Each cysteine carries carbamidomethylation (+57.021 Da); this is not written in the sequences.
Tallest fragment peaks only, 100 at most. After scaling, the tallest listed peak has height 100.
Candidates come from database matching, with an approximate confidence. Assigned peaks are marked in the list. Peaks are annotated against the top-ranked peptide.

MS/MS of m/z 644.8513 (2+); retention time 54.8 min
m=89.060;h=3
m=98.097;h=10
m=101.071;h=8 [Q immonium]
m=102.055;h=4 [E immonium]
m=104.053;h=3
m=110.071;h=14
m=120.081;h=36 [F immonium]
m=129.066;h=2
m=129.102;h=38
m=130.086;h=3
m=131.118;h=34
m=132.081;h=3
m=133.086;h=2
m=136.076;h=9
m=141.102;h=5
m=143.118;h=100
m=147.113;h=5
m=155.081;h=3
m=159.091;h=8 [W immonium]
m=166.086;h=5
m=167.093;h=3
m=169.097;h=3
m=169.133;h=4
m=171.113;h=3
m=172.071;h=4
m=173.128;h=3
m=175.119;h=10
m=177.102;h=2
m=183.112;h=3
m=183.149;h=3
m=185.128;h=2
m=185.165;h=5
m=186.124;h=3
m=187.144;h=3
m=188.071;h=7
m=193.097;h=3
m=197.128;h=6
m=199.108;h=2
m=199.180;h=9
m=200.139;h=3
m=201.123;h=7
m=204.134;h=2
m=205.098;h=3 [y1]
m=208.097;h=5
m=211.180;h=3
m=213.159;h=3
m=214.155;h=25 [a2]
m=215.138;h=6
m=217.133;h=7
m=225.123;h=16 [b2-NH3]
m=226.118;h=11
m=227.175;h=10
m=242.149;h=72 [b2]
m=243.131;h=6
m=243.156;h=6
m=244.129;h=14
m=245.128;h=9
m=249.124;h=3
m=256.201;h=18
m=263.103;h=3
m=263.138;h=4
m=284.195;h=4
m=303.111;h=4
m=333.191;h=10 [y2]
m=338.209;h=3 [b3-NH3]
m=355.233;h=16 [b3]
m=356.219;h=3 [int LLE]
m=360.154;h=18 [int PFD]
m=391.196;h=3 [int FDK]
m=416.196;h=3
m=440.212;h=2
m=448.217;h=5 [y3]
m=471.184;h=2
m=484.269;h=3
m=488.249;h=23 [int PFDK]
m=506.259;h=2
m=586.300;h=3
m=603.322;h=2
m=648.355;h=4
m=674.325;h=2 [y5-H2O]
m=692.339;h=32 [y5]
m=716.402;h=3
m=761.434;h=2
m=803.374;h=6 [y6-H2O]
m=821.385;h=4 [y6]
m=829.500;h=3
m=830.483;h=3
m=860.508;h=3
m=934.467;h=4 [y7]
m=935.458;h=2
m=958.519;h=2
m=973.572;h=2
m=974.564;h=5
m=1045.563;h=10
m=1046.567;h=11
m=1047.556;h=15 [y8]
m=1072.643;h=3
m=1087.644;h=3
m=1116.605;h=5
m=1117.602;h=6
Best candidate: LQLLEPFDKW (99%)
Modified residues: none | Calculated monoisotopic mass: 1287.6863 Da | Precursor mass error: +1.3 ppm | Share of listed intensity explained: 37% | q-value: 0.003 | Termini: one end was not made by the enzyme | Order taken from the database: L1-Q2, P6-F7

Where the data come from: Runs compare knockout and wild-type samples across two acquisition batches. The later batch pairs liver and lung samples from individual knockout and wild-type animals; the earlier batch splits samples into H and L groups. Recorded for this sample: material: lung. The enzyme used for digestion was trypsin. Fragmentation: HCD.